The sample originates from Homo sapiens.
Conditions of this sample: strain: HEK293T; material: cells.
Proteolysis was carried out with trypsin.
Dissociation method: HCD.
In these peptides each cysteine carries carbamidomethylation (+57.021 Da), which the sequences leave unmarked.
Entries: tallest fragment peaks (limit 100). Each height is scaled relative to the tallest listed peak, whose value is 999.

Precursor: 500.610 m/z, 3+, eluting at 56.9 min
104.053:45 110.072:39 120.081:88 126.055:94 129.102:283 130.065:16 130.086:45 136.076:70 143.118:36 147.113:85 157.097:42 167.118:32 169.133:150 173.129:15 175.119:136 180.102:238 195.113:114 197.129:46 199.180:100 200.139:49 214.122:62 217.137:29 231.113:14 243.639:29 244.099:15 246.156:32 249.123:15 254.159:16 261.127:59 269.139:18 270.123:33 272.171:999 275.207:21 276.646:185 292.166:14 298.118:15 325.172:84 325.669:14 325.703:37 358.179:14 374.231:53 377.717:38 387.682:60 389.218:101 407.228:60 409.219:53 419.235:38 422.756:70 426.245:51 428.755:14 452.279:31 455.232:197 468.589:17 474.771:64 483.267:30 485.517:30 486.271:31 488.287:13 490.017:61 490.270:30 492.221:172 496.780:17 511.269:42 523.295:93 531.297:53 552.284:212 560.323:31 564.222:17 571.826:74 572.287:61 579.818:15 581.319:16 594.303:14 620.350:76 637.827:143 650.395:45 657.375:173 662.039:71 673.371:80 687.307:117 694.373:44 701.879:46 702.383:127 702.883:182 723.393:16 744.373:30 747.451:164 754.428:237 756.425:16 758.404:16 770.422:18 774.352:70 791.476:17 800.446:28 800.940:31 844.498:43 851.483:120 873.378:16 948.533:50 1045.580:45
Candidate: LM(ox)PPPPPPPGPMKK [99%]
Modified residues: oxidation on M2
Theoretical neutral mass: 1498.8040 Da
Bonds covered: 10 of 13
Neutral mass: 1498.808 Da
Matched peaks:
129.102 y1-H2O+
754.428 y7+
552.284 b5+
455.232 b4+
657.375 y6+
851.483 y8+
195.113 y3-NH3++
389.218 y3-NH3+
523.295 y10++
147.113 y1+
620.350 y12++
571.826 y11++
474.771 y9++
261.127 b2+
426.245 y8++
948.533 y9+
197.129 b2-CH4SO+
130.086 y1-NH3+
104.053 M immonium
1045.580 y10+
511.269 internal PGPMK
377.717 y7++
486.271 y4-NH3+
560.323 y5+
243.639 y4-NH3++
275.207 y2+
292.166 internal PPP
358.179 b3+
488.287 b5-CH4SO+